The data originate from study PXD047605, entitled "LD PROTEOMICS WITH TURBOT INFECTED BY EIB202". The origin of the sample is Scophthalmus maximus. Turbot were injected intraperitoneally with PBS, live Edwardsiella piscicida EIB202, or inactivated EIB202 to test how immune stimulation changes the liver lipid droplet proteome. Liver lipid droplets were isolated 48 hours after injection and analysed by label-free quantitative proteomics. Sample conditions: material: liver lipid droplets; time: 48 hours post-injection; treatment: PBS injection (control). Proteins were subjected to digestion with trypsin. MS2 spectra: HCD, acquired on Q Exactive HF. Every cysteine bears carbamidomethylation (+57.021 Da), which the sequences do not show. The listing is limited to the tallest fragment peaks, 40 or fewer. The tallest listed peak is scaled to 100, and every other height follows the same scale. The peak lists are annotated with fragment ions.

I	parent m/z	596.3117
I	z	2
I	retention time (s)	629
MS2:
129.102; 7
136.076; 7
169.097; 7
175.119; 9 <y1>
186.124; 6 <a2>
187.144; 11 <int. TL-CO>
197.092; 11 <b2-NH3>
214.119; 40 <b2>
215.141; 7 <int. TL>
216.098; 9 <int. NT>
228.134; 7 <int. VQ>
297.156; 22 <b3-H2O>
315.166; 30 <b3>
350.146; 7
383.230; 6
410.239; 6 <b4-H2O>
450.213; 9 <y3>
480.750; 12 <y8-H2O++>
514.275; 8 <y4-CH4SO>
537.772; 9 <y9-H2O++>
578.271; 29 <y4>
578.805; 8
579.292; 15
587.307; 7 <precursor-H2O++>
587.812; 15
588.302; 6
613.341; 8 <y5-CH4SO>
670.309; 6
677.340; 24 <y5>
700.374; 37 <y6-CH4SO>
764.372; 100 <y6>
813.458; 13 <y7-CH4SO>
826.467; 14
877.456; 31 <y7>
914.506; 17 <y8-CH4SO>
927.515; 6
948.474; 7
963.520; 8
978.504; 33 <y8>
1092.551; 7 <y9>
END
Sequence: VNTLSVQM(+15.99)QR - near certain
Modifications: oxidation on M8
Monoisotopic mass: 1190.6078 Da
Error: +0.9 ppm
Matched intensity: 81%
Cleavages seen: 8 of 9
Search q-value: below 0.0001
Order not fixed by the main ion series: M8-Q9